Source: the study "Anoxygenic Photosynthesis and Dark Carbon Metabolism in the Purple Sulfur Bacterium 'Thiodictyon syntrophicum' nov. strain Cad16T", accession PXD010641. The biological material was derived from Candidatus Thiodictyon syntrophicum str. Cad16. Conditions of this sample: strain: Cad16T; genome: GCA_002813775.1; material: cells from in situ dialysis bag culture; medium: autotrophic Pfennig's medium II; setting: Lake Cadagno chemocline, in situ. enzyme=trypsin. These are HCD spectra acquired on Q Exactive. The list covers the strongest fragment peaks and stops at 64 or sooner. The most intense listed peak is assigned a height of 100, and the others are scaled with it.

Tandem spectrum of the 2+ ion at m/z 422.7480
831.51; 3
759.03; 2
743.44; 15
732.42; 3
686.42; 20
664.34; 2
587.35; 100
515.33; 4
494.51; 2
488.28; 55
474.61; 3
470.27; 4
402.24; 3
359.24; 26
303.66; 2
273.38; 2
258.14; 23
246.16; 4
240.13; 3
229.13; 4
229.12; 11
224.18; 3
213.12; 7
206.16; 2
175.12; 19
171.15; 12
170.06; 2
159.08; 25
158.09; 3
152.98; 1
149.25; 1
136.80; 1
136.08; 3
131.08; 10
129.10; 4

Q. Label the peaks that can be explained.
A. 175.12 [y1], 246.16 [y2], 359.24 [y3], 488.28 [y4], 587.35 [y5], 686.42 [y6], 743.44 [y7], 159.08 [b2], 258.14 [b3], 158.09 [y1-NH3], 229.13 [y2-NH3], 470.27 [y4-H2O], 240.13 [b3-H2O], 131.08 [a2], 229.12 [int VE]

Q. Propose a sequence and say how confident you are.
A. TGVVELAR (confidence 99%)

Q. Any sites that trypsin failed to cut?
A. Zero.

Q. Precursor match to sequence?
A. The expected m/z is 422.7480, making the error 0.0 ppm.